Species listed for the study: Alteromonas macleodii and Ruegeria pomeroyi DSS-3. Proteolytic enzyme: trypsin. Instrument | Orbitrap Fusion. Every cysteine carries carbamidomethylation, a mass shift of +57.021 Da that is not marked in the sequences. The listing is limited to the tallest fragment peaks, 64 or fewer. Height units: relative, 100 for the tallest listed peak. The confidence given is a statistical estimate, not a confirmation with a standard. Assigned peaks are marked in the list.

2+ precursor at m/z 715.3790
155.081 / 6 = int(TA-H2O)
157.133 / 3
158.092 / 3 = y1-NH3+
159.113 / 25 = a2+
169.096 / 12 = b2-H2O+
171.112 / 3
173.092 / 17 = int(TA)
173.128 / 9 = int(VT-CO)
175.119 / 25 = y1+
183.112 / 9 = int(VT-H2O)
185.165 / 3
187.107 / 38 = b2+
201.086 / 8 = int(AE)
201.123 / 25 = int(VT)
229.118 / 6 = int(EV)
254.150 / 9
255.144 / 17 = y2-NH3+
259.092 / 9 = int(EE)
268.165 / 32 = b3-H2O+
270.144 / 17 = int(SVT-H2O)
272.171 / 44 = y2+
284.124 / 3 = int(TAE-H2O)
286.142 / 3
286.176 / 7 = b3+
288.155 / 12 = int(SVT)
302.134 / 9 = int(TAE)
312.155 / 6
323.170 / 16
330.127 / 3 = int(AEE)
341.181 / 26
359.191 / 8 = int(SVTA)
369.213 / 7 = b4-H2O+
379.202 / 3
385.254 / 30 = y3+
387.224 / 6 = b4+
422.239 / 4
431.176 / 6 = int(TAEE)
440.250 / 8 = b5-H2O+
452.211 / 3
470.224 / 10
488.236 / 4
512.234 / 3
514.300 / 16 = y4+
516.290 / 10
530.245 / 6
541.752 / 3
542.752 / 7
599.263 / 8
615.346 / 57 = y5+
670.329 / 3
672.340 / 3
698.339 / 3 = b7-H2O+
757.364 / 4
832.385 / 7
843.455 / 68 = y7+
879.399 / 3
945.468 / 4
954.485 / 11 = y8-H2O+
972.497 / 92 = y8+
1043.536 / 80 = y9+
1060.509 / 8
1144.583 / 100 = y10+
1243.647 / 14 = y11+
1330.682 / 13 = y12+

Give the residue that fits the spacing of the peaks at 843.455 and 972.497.
The gap comes to 129.042. The residue that fits is glutamate (E), residue mass 129.043.

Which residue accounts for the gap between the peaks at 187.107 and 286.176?
The spacing of 99.069 matches valine (V), whose residue mass is 99.068.

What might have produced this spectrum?
VSVTAEEVTELPR
Conf.: 99%

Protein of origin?
Methylenetetrahydrofolate--tRNA-(uracil-5-)-methyltransferase TrmFO (trmFO, Q5LST0, Ruegeria pomeroyi), residues 116 to 128.